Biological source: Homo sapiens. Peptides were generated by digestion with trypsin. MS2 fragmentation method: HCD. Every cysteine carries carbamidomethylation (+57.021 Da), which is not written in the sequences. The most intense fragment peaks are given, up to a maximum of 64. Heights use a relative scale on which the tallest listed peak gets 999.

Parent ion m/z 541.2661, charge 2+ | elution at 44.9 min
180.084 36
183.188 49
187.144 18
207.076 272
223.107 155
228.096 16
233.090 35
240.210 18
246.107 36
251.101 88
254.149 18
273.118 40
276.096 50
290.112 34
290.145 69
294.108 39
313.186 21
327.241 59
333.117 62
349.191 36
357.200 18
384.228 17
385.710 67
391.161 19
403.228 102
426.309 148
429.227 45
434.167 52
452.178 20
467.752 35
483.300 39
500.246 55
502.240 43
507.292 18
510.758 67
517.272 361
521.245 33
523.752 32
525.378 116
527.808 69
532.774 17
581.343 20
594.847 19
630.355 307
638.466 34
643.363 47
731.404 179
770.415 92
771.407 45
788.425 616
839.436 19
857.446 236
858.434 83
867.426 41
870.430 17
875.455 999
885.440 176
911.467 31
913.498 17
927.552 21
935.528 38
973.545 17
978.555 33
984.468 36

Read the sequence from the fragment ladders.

With m/z 541.2661 and charge 2+, the precursor has a neutral mass of 1080.518 Da.

The y-ion series, read from the C-terminus, with a start of 19.018 (water plus a proton):
y2 290.145: +271.127 = a gap that could be D + R
y3 403.228: +113.083 = L/I
y4 517.272: +114.044 = N
y5 630.355: +113.083 = L/I
y6 731.404: +101.049 = T
y7 788.425: +57.021 = G
y8 875.455: +87.030 = S
Gap between the last y ion and the whole peptide (MH+): 206.07 = Y with the terminal +43.01

b ions in order from the N-terminus, measured from a proton (1.007):
b1 207.076: +206.069 = Y with the terminal +43.01
b2 294.108: +87.032 = S
b4 452.178: +158.070 = a gap that could be A + S, or G + T

These singly charged ions give only part of the sequence: (carb)-YSGTLNL<271.127>. Leu and Ile weigh the same, so both are written L.

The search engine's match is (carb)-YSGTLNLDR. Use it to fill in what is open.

The gap of 271.127 is DR, calculated 271.128.
Whole peptide: calculated 1080.520 Da, measured 1080.518.

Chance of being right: 0.99
Fragment ions:
- 875.455: y8
- 788.425: y7
- 517.272: y4
- 630.355: y5
- 207.076: b1
- 857.446: y8-H2O
- 731.404: y6
- 403.228: y3
- 770.415: y7-H2O
- 858.434: y8-NH3
- 290.145: y2
- 385.710: y7-H2O(2+)
- 333.117: b3-H2O
- 500.246: y4-NH3
- 434.167: b4-H2O
- 276.096: b2-H2O
- 429.227: y8-H2O(2+)
- 273.118: y2-NH3
- 294.108: b2
- 246.107: internal-SGT
- 452.178: b4
- 357.200: y6-H2O(2+)
- 228.096: internal-SGT-H2O